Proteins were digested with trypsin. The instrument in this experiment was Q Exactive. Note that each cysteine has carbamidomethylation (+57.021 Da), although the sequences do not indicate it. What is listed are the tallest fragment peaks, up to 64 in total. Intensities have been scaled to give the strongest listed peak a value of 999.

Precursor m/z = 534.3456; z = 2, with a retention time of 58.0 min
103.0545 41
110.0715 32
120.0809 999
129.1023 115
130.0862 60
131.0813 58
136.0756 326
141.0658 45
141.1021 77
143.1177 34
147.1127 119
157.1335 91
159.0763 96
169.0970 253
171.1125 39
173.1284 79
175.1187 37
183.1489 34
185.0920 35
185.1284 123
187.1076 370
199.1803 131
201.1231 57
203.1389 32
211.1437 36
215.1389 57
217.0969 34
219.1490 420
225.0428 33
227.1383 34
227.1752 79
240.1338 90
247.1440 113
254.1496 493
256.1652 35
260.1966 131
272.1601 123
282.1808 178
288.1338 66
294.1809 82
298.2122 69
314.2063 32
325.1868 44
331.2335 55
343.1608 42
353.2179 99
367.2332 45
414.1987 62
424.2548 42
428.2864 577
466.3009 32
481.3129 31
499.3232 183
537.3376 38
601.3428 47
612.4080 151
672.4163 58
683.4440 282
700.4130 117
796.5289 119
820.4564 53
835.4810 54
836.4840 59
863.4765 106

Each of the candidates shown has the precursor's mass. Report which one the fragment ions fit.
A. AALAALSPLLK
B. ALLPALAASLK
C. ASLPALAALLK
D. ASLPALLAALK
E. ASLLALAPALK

Candidate E.

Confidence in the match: 99%
Marked peaks: 129.10 is y1-H2O, 130.09 is y1-NH3, 131.08 is a2, 141.07 is b2-H2O, 147.11 is y1, 159.08 is b2, 240.13 is internal-APA, 254.15 is b3-H2O, 256.17 is internal-ALA, 260.20 is y2, 272.16 is b3, 282.18 is internal-LAP, 298.21 is internal-LLA, 314.21 is y3-NH3, 331.23 is y3, 353.22 is internal-ALAP, 367.23 is b4-H2O, 428.29 is y4, 499.32 is y5, 612.41 is y6, 683.44 is y7, 796.53 is y8